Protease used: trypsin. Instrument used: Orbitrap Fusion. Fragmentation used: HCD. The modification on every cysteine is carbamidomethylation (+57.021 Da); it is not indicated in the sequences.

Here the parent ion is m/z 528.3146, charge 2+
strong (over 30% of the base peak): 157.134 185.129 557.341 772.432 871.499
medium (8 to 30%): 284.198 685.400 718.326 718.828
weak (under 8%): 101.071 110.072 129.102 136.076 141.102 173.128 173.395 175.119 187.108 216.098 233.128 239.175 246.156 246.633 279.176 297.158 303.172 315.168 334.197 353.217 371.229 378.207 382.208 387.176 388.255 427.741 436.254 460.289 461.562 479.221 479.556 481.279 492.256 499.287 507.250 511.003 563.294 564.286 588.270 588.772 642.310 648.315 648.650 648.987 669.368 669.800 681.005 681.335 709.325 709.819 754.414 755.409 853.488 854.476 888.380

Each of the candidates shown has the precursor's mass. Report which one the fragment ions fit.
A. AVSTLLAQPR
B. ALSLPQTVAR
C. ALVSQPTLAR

C
Ion matches (b and y): 1 for A, 5 for B and 13 for C.

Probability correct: 99%
Labelled peaks:
y(1)	175.119
y(2)	246.156
y(4)	460.289
y(5)	557.341
y(5) 2+	279.176
y(6)	685.400
y(7)	772.432
y(8)	871.499
y(8) 2+	436.254
b(2)	185.129
b(3)	284.198
b(4)	371.229
b(5)	499.287
y(6)-H2O 2+	334.197
y(7)-NH3	755.409
y(7)-NH3 2+	378.207
y(8)-H2O	853.488
y(8)-NH3	854.476
y(8)-NH3 2+	427.741
b(4)-H2O	353.217
b(5)-H2O	481.279
a(2)	157.134
VS internal	187.108
SQ internal	216.098
VSQ-H2O internal	297.158
VSQ internal	315.168
imm. Q	101.071